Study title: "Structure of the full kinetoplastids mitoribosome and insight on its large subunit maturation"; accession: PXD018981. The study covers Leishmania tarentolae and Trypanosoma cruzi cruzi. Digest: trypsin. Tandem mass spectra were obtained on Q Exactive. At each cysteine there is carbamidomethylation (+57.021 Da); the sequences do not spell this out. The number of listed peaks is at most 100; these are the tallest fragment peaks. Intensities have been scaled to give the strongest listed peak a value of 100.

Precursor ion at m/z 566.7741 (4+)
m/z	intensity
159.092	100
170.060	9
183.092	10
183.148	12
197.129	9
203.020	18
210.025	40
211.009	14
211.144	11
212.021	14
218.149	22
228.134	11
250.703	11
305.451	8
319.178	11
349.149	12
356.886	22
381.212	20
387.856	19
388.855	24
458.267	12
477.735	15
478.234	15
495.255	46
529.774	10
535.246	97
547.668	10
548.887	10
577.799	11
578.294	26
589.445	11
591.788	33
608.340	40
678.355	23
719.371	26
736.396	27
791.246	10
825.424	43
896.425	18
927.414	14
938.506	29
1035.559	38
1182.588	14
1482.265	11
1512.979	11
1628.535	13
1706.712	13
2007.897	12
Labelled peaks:
m/z 218.149: y_2+
m/z 381.212: y_3+
m/z 495.255: y_4+
m/z 608.340: y_5+
m/z 736.396: y_6+
m/z 896.425: y_7+
m/z 477.735: b_9++
m/z 535.246: b_10++
m/z 591.788: b_11++
m/z 478.234: y_4-NH3+
m/z 719.371: y_6-NH3+
m/z 228.134: internal LN
m/z 349.149: internal NYA
m/z 159.092: immonium W
Potential peptides:
1. AAGFKPHMNDIWCQLNYAK, probability 99%
Modifications: only the fixed ones
Precursor mass error: +0.3 ppm
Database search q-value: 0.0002
Order not shown by the fragments: A1-N9, A18-K19